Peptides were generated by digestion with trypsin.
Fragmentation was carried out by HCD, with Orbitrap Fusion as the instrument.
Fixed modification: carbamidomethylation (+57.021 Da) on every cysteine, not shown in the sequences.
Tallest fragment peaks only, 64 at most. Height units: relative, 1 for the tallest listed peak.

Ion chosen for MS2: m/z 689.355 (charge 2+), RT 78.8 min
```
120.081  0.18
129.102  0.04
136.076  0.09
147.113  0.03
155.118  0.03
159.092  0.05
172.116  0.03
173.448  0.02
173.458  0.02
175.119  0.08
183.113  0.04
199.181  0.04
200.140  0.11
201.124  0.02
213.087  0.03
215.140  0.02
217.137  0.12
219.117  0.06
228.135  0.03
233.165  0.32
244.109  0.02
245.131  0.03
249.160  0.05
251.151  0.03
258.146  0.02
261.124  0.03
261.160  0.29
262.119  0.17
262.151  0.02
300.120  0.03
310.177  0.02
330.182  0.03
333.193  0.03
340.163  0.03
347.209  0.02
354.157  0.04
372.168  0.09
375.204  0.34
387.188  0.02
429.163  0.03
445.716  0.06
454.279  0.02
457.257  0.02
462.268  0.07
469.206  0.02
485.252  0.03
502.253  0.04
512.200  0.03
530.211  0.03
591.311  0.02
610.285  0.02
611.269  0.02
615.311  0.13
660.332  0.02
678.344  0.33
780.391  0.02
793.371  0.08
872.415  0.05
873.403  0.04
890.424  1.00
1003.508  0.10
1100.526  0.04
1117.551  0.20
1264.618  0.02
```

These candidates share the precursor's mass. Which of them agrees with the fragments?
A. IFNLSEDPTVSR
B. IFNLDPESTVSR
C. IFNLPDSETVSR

Choice C, IFNLPDSETVSR. Matching the b and y ions to the spectrum gives 11 for A, 12 for B and 14 for C.

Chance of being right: 99%
Peak annotations:
imm. F	120.08
y1	175.12
internal-TV-H2O	183.11
internal-NL-CO	200.14
internal-TV	201.12
internal-PD	213.09
internal-NL	228.14
a2	233.17
b2	261.16
internal-FN	262.12
y2	262.15
internal-PDS	300.12
a3	347.21
b3	375.20
internal-PDSE	429.16
y8++	445.72
y4	462.27
y9++	502.25
internal-PDSET	530.21
y5	591.31
y6-H2O	660.33
y6	678.34
y7	793.37
y8-H2O	872.42
y8-NH3	873.40
y8	890.42
y9	1003.51
y10-NH3	1100.53
y10	1117.55
y11	1264.62